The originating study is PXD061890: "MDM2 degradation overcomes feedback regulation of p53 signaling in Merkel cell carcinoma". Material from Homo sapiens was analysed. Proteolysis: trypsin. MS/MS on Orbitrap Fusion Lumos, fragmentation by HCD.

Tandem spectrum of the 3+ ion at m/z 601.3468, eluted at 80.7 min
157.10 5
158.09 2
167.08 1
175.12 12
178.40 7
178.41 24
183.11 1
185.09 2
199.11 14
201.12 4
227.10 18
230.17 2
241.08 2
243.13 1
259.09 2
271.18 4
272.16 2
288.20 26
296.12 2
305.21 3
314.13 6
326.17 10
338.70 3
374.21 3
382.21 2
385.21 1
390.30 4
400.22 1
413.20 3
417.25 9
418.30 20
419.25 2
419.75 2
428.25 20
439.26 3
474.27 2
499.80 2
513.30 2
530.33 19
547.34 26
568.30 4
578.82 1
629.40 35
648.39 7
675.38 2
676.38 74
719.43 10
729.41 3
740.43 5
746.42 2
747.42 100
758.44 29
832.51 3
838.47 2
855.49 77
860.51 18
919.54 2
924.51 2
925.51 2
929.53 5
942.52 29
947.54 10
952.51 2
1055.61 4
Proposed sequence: [TMTpro]-LEEALSPEVLELR
Confidence: confident, 99%
Modifications: a TMTpro tag on the N-terminus; Precursor error: +1.6 ppm; Explained intensity: 92%; Bonds covered: 12 of 12; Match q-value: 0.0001; From protein: BolA-like protein 1 (BOLA1, Q9Y3E2); Position in protein: 40-52; Order taken from the database: none
Fragment annotation:
y1	175.12
y2	288.20
y3	417.25
y4	530.33
y5	629.40
y6	758.44
y7	855.49
y7^2	428.25
y8	942.52
y9	1055.61
b1	418.30
b2	547.34
b3	676.38
b4	747.42
b5	860.51
b6	947.54
y1-NH3	158.09
y2-NH3	271.18
y3-NH3	400.22
y4-NH3	513.30
y6-H2O	740.43
y7-NH3	838.47
y7-H2O^2	419.25
y8-H2O	924.51
b4-H2O	729.41
b6-H2O	929.53
a1	390.30
a3	648.39
a4	719.43
a5	832.51
a6	919.54
int SP-CO	157.10
int SP-H2O	167.08
int LS-H2O	183.11
int SP	185.09
int PE-CO	199.11
int LS	201.12
int PE	227.10
int EE-H2O	241.08
int LE	243.13
int EE	259.09
int ALS	272.16
int SPE-H2O	296.12
int SPE	314.13
int PEV	326.17
int SPEV	413.20
int PEVL	439.26
int PEVLE	568.30
tag ion	305.21
y8-H2O isotope	925.51